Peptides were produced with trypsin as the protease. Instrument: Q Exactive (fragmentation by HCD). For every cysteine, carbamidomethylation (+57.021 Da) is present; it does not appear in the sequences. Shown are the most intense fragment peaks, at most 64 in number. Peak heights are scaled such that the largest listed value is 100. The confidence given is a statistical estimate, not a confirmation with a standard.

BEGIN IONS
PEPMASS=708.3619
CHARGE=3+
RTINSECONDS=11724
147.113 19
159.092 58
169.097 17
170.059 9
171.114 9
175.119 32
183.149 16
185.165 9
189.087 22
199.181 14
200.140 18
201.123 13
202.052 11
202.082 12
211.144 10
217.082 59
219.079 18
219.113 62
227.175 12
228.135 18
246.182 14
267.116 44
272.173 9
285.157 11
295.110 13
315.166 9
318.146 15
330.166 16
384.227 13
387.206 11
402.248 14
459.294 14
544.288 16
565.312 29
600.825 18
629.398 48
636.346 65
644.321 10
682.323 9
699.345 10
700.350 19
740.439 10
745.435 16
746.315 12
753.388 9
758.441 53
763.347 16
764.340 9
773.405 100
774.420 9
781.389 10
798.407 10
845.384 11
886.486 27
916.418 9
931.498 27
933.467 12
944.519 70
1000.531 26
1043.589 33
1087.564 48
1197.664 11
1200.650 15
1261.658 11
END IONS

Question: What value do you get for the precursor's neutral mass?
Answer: A neutral mass of 2122.064 Da follows from (m/z − 1.00728) × 3.

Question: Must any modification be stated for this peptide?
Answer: Yes, report oxidation on M10.

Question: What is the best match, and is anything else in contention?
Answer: YMNSGPIVAM(+15.99)VWEGLNVVK (near certain)

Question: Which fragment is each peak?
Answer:
y1	147.113
immonium W	159.092
y2	246.182
a2	267.116
internal-GLN	285.157
b2	295.110
internal-VAM(+15.99)	318.146
internal-GLNV	384.227
y4	459.294
y6	629.398
b7-NH3	746.315
y7	758.441
b7	763.347
b8-NH3	845.384
b9-NH3	916.418
y8	944.519
y9	1043.589
y11-CH4SO	1197.664
y11	1261.658

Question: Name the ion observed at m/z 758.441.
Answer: m/z: 758.441 | Ion: y7 | Description: the last 7 residues (EGLNVVK), charge 1+

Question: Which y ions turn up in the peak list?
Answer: y1, y2, y4, y6, y7, y8, y9 and y11.

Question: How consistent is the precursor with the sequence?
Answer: Referenced to the computed m/z of 708.3603, the error is +2.2 ppm.

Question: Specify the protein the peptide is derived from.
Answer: Nucleoside diphosphate kinase (NME2, A0A674GK92), residues 240 to 258; number of other genes with the same peptide: 2.